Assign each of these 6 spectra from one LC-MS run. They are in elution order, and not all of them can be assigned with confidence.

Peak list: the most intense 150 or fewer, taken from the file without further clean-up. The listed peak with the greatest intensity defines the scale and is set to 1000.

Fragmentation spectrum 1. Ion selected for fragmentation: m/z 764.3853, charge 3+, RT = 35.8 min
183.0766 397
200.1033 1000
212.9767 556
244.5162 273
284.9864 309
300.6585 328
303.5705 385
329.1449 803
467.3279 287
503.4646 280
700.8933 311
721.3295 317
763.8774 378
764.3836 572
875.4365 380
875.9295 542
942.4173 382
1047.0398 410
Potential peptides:
- AQEVLLAAQKTDTEATETKEN picked at isotope +1 0.60
Precursor neutral mass: 2290.134 Da (M+1 peak)
Interpreted peaks: y6+ = 721.3295 | y16++ = 875.4365 | b2+ = 200.1033 | b3+ = 329.1449 | b2-NH3+ = 183.0766

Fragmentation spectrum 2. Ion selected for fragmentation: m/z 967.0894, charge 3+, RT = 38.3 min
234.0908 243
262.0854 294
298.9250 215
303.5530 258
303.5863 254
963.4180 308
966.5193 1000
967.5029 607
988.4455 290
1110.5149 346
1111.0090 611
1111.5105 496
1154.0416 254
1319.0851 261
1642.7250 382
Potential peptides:
- SC[Propionamide]ESNSPFPVHPGTPEC[Propionamide]C[Propionamide]THEGLEK picked at isotope +1 0.60
Precursor neutral mass: 2898.246 Da (M+1 peak)
Interpreted peaks: y14+ = 1642.7250 | y17++ = 988.4455 | y19++ = 1110.5149 | y20++ = 1154.0416 | y23++ = 1319.0851 | b2+ = 262.0854 | a2+ = 234.0908 | y19++ isotope = 1111.0090 | y19++ 2nd isotope = 1111.5105

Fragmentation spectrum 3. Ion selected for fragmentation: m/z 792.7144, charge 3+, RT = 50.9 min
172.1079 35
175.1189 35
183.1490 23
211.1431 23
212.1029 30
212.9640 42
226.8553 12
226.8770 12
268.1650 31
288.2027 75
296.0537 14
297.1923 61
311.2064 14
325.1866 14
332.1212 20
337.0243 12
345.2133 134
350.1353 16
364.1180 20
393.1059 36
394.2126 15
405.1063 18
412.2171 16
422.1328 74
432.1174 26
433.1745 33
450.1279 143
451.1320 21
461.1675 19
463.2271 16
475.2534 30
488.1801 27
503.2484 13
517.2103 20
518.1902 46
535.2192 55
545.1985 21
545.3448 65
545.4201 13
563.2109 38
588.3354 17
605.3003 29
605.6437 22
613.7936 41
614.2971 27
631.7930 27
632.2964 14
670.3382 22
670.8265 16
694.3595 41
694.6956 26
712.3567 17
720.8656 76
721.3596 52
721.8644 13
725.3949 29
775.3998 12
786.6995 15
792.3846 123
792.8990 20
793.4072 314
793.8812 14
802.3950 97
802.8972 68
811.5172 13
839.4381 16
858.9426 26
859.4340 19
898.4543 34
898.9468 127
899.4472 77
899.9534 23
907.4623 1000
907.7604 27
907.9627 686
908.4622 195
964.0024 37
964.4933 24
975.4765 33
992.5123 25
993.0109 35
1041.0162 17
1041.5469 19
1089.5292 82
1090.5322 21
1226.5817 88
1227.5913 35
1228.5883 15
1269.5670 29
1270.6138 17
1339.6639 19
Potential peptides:
- C[Trioxidation]SGPGLPLYTLHNSNNDKELR 0.85
Chemical formula: C99H158N30O36S
Mass error: +1.6 ppm
Bonds covered: 14 of 20
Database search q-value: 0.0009
Precursor neutral mass: 2375.121 Da
Interpreted peaks: y1+ = 175.1189 | y2+ = 288.2027 | y4+ = 545.3448 | y8+ = 975.4765 | y9+ = 1089.5292 | y10+ = 1226.5817 | y10++ = 613.7936 | y11+ = 1339.6639 | y11++ = 670.3382 | y12++ = 720.8656 | y13++ = 802.3950 | y14++ = 858.9426 | y15++ = 907.4623 | y16++ = 964.0024 | y17++ = 992.5123 | y18+++ = 694.3595 | b3+ = 296.0537 | b4+ = 393.1059 | b5+ = 450.1279 | b6+ = 563.2109 | y12-NH3++ = 712.3567 | y15-H2O++ = 898.4543 | y15-NH3++ = 898.9468 | b5-H2O+ = 432.1174 | b6-H2O+ = 545.1985 | a5+ = 422.1328 | a6+ = 535.2192 | precursor-H2O+++ = 786.6995 | int. LP-CO = 183.1490 | int. LP = 211.1431 | int. GPG = 212.1029 | int. PGL = 268.1650 | int. GPGL = 325.1866 | int. PLYT = 475.2534 | int. PLYTL = 588.3354 | int. PLYTLH = 725.3949 | b5+ isotope = 451.1320 | y10++ isotope = 614.2971 | y18+++ isotope = 694.6956 | y13++ isotope = 802.8972 | y15-NH3++ isotope = 899.4472 | y15-NH3++ 2nd isotope = 899.9534 | y15++ isotope = 907.9627 | y15++ 2nd isotope = 908.4622 | y17++ isotope = 993.0109 | y9+ isotope = 1090.5322 | y10+ isotope = 1227.5913 | y10+ 2nd isotope = 1228.5883

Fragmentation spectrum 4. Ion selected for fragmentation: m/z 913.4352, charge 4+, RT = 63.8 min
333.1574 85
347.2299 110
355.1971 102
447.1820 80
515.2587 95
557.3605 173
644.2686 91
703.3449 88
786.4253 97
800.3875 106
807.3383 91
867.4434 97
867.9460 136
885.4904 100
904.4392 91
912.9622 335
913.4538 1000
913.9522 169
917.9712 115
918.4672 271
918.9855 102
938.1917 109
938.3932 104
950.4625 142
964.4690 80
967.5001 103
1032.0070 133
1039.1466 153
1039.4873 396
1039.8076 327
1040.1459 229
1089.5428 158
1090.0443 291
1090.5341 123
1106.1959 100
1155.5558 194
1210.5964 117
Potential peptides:
- ANFSLPEKC[Propionamide]DYMDEVTYGELEKEEAQPIVTK picked at isotope +3 0.90
Chemical formula: C160H247N37O56S2
Bonds covered: 10 of 30
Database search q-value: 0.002
Precursor neutral mass: 3649.712 Da (M+3 peak)
Interpreted peaks: y3+ = 347.2299 | y5+ = 557.3605 | y8+ = 885.4904 | y15++ = 867.4434 | y16++ = 917.9712 | y17++ = 967.5001 | y18++ = 1032.0070 | y19++ = 1089.5428 | y26+++ = 1039.1466 | b3+ = 333.1574 | b5-H2O+ = 515.2587 | int. PEK = 355.1971 | int. PEKC[Propionamide]D = 644.2686 | y15++ isotope = 867.9460 | y16++ isotope = 918.4672 | y26+++ isotope = 1039.4873 | y19++ isotope = 1090.0443

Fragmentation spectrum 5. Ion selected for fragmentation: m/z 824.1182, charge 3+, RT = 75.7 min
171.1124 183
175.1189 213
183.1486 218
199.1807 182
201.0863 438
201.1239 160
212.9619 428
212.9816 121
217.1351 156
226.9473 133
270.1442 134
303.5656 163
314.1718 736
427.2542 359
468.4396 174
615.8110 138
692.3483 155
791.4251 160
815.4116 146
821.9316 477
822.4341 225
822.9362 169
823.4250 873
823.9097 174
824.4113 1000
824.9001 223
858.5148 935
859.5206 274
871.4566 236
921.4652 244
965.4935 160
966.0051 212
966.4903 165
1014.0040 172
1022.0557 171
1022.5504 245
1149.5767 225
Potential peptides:
- AELLISTVGPEEC[Propionamide]VVPFLTRPK picked at isotope +1 0.90
Chemical formula: C112H185N27O33S
Bonds covered: 7 of 21
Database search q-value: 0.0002
Precursor neutral mass: 2469.333 Da (M+1 peak)
Interpreted peaks: y7+ = 858.5148 | y14++ = 821.9316 | y15++ = 871.4566 | y17++ = 965.4935 | y18++ = 1022.0557 | b2+ = 201.0863 | b3+ = 314.1718 | b4+ = 427.2542 | int. IS = 201.1239 | y14++ isotope = 822.4341 | y14++ 2nd isotope = 822.9362 | y7+ isotope = 859.5206 | y18++ isotope = 1022.5504

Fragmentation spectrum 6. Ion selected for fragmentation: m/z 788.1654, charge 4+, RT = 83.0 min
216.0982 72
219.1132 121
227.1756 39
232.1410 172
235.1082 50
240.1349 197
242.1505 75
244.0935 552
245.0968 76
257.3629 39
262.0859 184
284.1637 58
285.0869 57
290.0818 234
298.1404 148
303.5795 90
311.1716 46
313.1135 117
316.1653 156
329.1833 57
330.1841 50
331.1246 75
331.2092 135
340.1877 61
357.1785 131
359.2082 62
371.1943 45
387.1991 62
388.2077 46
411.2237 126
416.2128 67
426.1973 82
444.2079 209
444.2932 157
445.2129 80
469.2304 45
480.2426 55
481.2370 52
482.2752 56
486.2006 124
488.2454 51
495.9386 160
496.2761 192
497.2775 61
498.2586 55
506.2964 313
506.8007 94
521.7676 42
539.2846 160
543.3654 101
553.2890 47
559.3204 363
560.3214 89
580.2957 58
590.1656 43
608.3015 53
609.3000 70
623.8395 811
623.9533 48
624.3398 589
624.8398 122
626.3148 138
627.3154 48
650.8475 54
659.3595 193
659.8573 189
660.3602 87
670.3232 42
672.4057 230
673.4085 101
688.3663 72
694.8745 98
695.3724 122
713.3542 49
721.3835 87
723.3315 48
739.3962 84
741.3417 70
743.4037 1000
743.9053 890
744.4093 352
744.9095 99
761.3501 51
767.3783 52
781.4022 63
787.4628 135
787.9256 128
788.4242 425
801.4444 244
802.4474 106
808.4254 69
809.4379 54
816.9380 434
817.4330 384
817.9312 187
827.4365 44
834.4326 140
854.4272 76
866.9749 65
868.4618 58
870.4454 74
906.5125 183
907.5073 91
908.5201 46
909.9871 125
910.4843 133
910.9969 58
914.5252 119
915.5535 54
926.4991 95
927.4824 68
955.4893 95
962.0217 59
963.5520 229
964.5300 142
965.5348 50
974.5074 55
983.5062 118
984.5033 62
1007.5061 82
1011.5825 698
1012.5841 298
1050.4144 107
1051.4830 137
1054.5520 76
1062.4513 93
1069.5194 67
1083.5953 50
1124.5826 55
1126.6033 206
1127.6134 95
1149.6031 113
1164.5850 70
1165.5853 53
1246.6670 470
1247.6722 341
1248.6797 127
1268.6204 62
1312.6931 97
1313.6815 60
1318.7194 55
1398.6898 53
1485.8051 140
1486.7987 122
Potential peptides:
- DGALSPAELQSLFSVFPAAPWGPHLPSTVR picked at isotope +2 0.99
Chemical formula: C146H219N37O41
Bonds covered: 17 of 29
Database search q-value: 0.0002
Precursor neutral mass: 3148.632 Da (M+2 peak)
Interpreted peaks: y5+ = 559.3204 | y6+ = 672.4057 | y8+ = 906.5125 | y9+ = 963.5520 | y9++ = 482.2752 | y11+ = 1246.6670 | y11++ = 623.8395 | y12++ = 659.3595 | y13++ = 694.8745 | y14+ = 1485.8051 | y14++ = 743.4037 | y14+++ = 495.9386 | y15++ = 816.9380 | y17++ = 909.9871 | y20++ = 1083.5953 | b3+ = 244.0935 | b4+ = 357.1785 | b5+ = 444.2079 | b8+ = 741.3417 | b9+ = 854.4272 | b11+ = 1069.5194 | y12-NH3++ = 650.8475 | y15-NH3++ = 808.4254 | y18-H2O++ = 974.5074 | b5-H2O+ = 426.1973 | b8-H2O+ = 723.3315 | b12-H2O+ = 1164.5850 | b14-H2O+ = 1398.6898 | a3+ = 216.0982 | a4+ = 329.1833 | a5+ = 416.2128 | int. FS = 235.1082 | int. PAA = 240.1349 | int. LQ = 242.1505 | int. PAE = 298.1404 | int. FPA = 316.1653 | int. ELQ = 371.1943 | int. PAEL = 411.2237 | int. PAELQ = 539.2846 | int. PAELQS = 626.3148 | b3+ isotope = 245.0968 | b5+ isotope = 445.2129 | y14+++ isotope = 496.2761 | y5+ isotope = 560.3214 | y11++ isotope = 624.3398 | y11++ 2nd isotope = 624.8398 | int. PAELQS isotope = 627.3154 | y12++ isotope = 659.8573 | y12++ 2nd isotope = 660.3602 | y6+ isotope = 673.4085 | y13++ isotope = 695.3724 | y14++ isotope = 743.9053 | y14++ 2nd isotope = 744.4093 | y14++ 3rd isotope = 744.9095 | y15++ isotope = 817.4330 | y15++ 2nd isotope = 817.9312 | y17++ isotope = 910.4843 | b12-H2O+ isotope = 1165.5853 | y11+ isotope = 1247.6722 | y11+ 2nd isotope = 1248.6797 | y14+ isotope = 1486.7987

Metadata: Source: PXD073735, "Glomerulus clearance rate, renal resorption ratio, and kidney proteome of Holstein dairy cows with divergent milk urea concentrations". Taxon: Bos taurus. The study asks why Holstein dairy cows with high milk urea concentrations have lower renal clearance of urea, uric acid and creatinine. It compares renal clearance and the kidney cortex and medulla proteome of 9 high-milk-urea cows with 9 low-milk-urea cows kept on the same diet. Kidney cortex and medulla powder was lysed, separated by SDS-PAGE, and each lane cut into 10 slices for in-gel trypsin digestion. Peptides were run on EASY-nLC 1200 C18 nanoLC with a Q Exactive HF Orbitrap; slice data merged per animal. The sample: strain: German Holstein; material: kidney cortex and medulla; medium: total mixed ration, 15% crude protein. The sample was digested using trypsin. Instrument of acquisition: Q Exactive HF.